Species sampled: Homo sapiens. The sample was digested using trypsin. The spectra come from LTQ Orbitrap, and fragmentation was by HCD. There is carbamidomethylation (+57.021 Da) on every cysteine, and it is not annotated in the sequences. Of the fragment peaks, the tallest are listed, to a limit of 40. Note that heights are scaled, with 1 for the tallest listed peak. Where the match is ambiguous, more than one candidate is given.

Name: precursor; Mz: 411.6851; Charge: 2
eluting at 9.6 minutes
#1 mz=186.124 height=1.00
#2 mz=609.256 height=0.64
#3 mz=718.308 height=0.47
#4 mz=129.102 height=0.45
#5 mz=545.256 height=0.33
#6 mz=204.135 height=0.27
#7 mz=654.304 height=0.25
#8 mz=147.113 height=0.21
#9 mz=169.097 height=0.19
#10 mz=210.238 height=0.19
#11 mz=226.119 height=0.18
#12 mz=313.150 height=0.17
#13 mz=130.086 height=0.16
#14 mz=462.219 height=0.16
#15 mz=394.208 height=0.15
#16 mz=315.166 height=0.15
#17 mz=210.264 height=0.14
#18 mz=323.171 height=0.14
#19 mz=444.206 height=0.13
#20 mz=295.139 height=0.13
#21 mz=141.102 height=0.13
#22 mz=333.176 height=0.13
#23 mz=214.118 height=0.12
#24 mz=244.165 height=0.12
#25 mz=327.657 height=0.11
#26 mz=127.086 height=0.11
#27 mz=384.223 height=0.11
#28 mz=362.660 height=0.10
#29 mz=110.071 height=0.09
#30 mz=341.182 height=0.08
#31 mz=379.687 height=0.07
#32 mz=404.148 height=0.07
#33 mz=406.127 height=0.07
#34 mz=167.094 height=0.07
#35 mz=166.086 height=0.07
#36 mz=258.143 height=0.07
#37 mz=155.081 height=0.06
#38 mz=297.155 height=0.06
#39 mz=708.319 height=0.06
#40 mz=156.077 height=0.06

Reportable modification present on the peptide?
Yes. To report: oxidation on M3.

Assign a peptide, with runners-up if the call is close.
NVM[Oxidation]EEGK (confidence 90%)

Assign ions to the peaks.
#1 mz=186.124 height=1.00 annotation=a2
#2 mz=609.256 height=0.64 annotation=y5
#3 mz=718.308 height=0.47 annotation=?
#4 mz=129.102 height=0.45 annotation=y1-H2O
#5 mz=545.256 height=0.33 annotation=y5-CH4SO
#6 mz=204.135 height=0.27 annotation=y2
#7 mz=654.304 height=0.25 annotation=?
#8 mz=147.113 height=0.21 annotation=y1
#9 mz=169.097 height=0.19 annotation=?
#10 mz=210.238 height=0.19 annotation=?
#11 mz=226.119 height=0.18 annotation=?
#12 mz=313.150 height=0.17 annotation=?
#13 mz=130.086 height=0.16 annotation=y1-NH3
#14 mz=462.219 height=0.16 annotation=y4
#15 mz=394.208 height=0.15 annotation=?
#16 mz=315.166 height=0.15 annotation=y3-H2O
#17 mz=210.264 height=0.14 annotation=?
#18 mz=323.171 height=0.14 annotation=?
#19 mz=444.206 height=0.13 annotation=y4-H2O
#20 mz=295.139 height=0.13 annotation=?
#21 mz=141.102 height=0.13 annotation=?
#22 mz=333.176 height=0.13 annotation=y3
#23 mz=214.118 height=0.12 annotation=b2
#24 mz=244.165 height=0.12 annotation=?
#25 mz=327.657 height=0.11 annotation=?
#26 mz=127.086 height=0.11 annotation=?
#27 mz=384.223 height=0.11 annotation=?
#28 mz=362.660 height=0.10 annotation=?
#29 mz=110.071 height=0.09 annotation=?
#30 mz=341.182 height=0.08 annotation=?
#31 mz=379.687 height=0.07 annotation=parent-CH4SO²⁺
#32 mz=404.148 height=0.07 annotation=?
#33 mz=406.127 height=0.07 annotation=int. M[Oxidation]EE
#34 mz=167.094 height=0.07 annotation=?
#35 mz=166.086 height=0.07 annotation=?
#36 mz=258.143 height=0.07 annotation=?
#37 mz=155.081 height=0.06 annotation=?
#38 mz=297.155 height=0.06 annotation=b3-CH4SO
#39 mz=708.319 height=0.06 annotation=y6
#40 mz=156.077 height=0.06 annotation=?

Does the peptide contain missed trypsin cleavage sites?
Missed cleavages: none.